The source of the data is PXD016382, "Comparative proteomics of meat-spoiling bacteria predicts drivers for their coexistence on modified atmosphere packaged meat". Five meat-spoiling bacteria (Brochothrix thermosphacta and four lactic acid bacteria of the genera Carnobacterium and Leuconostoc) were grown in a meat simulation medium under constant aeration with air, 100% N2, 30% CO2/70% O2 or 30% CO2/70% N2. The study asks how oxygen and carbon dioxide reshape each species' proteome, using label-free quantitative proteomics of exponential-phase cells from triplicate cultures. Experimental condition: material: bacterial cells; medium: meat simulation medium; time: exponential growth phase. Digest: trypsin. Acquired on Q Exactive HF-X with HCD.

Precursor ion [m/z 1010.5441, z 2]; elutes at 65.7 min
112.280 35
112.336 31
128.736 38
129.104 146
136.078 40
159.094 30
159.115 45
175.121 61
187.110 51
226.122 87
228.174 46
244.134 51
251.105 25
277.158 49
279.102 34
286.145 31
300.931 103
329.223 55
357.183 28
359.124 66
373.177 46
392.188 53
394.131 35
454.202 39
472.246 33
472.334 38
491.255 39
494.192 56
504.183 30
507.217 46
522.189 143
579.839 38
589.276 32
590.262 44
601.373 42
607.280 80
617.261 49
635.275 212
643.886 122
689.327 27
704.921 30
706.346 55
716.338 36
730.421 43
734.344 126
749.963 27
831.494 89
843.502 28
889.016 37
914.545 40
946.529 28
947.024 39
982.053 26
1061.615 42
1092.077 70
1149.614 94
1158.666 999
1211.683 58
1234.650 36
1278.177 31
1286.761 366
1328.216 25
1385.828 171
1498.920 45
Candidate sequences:
* GADDYLVKPFAIEELLAR [likely, 75%]
* GADDYIVKPFAIEELLAR [unlikely, 15%]
These differ only by I and L, which have the same mass.
Ion assignments for the first candidate: y1 +R 175.12 | y4 +LLA 472.33 | y5 +E 601.37 | y6 +E 730.42 | y7 +I 843.50 | y8 +A 914.55 | y9 +F 1061.62 | y10 +P 1158.67 | y10(2+) 579.84 | y11 +K 1286.76 | y11(2+) 643.89 | y12 +V 1385.83 | y13 +L 1498.92 | y13(2+) 749.96 | y14(2+) +Y 831.49 | y15(2+) +D 889.02 | y16(2+) +D 946.53 | y17(2+) +A 982.05 | b4 359.12 | b5 +Y 522.19 | b6 +L 635.28 | b7 +V 734.34 | b5-18 504.18 | b6-18 617.26 | b7-18 716.34 | a5 494.19 | a6 607.28 | a7 706.35 | int. VK 228.17 | int. DY-28 251.11 | int. YL 277.16 | int. DY 279.10 | int. DYL 392.19 | int. DDY 394.13 | int. DYLV 491.26 | int. DDYL 507.22 | Y immonium 136.08 | y16(2+) M+1 947.02